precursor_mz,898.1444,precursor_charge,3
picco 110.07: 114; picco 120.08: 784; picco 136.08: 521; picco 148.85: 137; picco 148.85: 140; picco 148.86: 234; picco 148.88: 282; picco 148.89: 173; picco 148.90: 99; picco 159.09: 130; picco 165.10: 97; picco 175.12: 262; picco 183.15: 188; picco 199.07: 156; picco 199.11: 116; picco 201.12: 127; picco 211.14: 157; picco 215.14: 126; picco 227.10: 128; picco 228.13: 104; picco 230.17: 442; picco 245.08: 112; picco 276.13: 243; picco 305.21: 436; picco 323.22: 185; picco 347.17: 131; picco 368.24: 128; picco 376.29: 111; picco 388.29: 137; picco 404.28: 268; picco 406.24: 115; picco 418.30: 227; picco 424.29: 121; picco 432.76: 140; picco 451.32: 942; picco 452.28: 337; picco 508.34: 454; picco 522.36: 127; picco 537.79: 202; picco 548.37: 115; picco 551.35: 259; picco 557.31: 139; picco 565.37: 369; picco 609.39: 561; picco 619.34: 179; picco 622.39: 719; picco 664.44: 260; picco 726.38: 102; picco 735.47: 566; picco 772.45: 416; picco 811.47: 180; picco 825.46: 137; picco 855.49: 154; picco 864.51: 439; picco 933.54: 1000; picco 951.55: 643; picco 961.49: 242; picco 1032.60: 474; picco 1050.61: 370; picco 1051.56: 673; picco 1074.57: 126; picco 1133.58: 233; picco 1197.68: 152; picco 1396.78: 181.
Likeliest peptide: [TMTpro]-FIGLESVFQAVDYM[Oxidation]YTGK[TMTpro], 99%
Formula: C113[13C]14H192N22[15N]4O35S | Backbone bonds with an ion: 13 of 17 | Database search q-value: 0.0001 | From protein: Prostaglandin reductase-3 (Ptgr3, Q8BGC4) | Position in protein: 343-360
Fragment annotation: 120.08 immonium F; 136.08 immonium Y; 276.13 internal FQ; 305.21 cleaved tag; 347.17 internal FQA; 424.29 a1; 451.32 y1; 452.28 b1; 508.34 y2; 565.37 b2; 609.39 y3; 622.39 b3; 735.47 b4; 772.45 y4; 855.49 y5-CH4SO; 864.51 b5; 933.54 b6-H2O; 951.55 b6; 1032.60 b7-H2O; 1050.61 b7; 1133.58 y7-CH4SO; 1197.68 b8; 1396.78 b10
Likely co-fragmented peptide: [TMTpro]-VFIM[Oxidation]DSC[Carbamidomethyl]DELIPEYLNFIR, charge 3, m/z 898.79; its peaks: 175.12 y1; 551.35 b2; 664.44 b3; 811.47 b4; 825.46 y6; 1051.56 y8

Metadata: In terms of species, the sample is from Mus musculus. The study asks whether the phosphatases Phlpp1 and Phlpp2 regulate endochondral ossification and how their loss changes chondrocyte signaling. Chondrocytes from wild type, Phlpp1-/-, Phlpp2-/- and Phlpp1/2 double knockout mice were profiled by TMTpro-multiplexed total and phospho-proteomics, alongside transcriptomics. Sample details: material: chondrocytes; extract: total protein (unenriched); fraction: 07. Enzyme used for proteolysis: trypsin. Instrument of acquisition: Orbitrap Fusion Lumos.